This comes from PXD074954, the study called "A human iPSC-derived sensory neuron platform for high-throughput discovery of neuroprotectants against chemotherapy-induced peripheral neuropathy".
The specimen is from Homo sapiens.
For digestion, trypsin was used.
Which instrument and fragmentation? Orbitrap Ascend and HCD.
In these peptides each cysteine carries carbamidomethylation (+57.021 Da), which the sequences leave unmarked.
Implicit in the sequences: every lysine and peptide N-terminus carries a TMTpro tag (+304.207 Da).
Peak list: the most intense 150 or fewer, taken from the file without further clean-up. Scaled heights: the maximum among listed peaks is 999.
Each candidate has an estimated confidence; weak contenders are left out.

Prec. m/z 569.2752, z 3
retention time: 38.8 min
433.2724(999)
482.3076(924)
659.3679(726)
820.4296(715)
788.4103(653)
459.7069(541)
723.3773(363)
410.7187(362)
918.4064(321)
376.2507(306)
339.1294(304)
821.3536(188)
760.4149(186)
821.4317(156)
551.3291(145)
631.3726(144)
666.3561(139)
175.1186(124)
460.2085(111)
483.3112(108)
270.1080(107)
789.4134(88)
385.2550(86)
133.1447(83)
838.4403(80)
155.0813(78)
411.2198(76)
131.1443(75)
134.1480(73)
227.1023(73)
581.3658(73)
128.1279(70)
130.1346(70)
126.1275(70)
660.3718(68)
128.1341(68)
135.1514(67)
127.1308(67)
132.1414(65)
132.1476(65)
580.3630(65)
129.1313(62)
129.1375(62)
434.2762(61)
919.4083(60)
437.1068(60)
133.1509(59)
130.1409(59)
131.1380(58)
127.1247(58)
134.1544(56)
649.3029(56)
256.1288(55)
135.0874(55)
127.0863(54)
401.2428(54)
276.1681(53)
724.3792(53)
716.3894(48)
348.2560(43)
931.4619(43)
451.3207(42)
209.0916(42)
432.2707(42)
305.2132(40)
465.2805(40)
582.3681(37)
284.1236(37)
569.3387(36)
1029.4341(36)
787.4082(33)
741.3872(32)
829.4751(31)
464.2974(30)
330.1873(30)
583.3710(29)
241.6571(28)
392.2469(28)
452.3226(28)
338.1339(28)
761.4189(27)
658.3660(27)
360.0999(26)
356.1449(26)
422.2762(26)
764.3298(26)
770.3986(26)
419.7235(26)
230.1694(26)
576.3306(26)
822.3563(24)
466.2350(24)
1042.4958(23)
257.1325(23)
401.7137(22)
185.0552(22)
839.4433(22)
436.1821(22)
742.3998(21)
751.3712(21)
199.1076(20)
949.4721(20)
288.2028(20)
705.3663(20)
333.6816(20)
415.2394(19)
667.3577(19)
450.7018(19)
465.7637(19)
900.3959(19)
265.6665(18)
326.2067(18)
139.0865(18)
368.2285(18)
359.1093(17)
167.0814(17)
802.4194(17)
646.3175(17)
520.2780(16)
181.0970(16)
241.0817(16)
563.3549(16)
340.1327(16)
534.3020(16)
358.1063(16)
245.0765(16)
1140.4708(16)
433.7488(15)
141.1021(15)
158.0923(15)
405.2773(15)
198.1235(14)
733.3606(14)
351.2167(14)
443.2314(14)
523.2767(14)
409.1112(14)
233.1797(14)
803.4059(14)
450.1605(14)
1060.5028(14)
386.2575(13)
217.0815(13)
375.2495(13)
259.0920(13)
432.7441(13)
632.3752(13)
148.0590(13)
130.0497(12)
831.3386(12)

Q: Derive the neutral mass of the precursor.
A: The neutral mass is 1704.804 Da, from (m/z − 1.00728) × 3.

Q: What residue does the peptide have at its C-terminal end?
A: The residue is arginine (R).

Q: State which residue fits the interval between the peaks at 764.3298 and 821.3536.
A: Measured gap 57.0238 versus residue mass 57.0215: a match to glycine (G).

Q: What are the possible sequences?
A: AGPEEPGDS[+79.9663]PPLR
P(correct): 0.99

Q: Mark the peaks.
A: 126.13 tag reporter | 127.09 internal GP-CO | 127.12 tag reporter | 127.13 tag reporter | 128.13 tag reporter | 128.13 tag reporter | 129.13 tag reporter | 129.14 tag reporter | 130.13 tag reporter | 130.14 tag reporter | 131.14 tag reporter | 131.14 tag reporter | 132.14 tag reporter | 132.15 tag reporter | 133.14 tag reporter | 133.15 tag reporter | 134.15 tag reporter | 134.15 tag reporter | 135.15 tag reporter | 155.08 internal GP | 158.09 y1-NH3 | 175.12 y1 | 199.11 internal PE-CO | 209.09 internal PE-H2O | 227.10 internal PE | 241.08 internal EE-H2O | 241.66 y4²⁺ | 259.09 internal EE | 270.11 internal PGD | 276.17 y5-H3PO4²⁺ | 284.12 internal GPE | 288.20 y2 | 305.21 whole tag | 333.68 y6-H3PO4²⁺ | 338.13 internal PEE-H2O | 348.26 a1 | 356.14 internal PEE | 368.23 y3-NH3 | 376.25 b1 | 385.26 y3 | 386.26 y3 iso1 | 405.28 a2 | 410.72 y8-H3PO4²⁺ | 411.22 y8-H3PO4²⁺ iso1 | 433.27 b2 | 434.28 b2 iso1 | 437.11 internal PGDS[+79.9663] | 450.70 y8-H2O²⁺ | 459.71 y8²⁺ | 460.21 y8²⁺ iso1 | 464.30 y4-H2O | 465.28 y4-NH3 | 482.31 y4 | 483.31 y4 iso1 | 551.33 y5-H3PO4 | 631.37 a4 | 632.38 a4 iso1 | 649.30 y5 | 659.37 b4 | 660.37 b4 iso1 | 666.36 y6-H3PO4 | 667.36 y6-H3PO4 iso1 | 723.38 y7-H3PO4 | 724.38 y7-H3PO4 iso1 | 760.41 a5 | 761.42 a5 iso1 | 764.33 y6 | 770.40 b5-H2O | 788.41 b5 | 789.41 b5 iso1 | 820.43 y8-H3PO4 | 821.35 y7 | 821.43 y8-H3PO4 iso1 | 822.36 y7 iso1 | 900.40 y8-H2O | 918.41 y8 | 919.41 y8 iso1 | 949.47 y9-H3PO4 | 1029.43 y9-H2O

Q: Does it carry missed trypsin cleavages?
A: No missed cleavages.

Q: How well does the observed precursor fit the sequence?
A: The calculated m/z comes out at 569.2754, for an error of -0.4 ppm.

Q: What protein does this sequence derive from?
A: Sterol regulatory element-binding protein cleavage-activating protein (SCAP, Q12770), residues 843 to 855.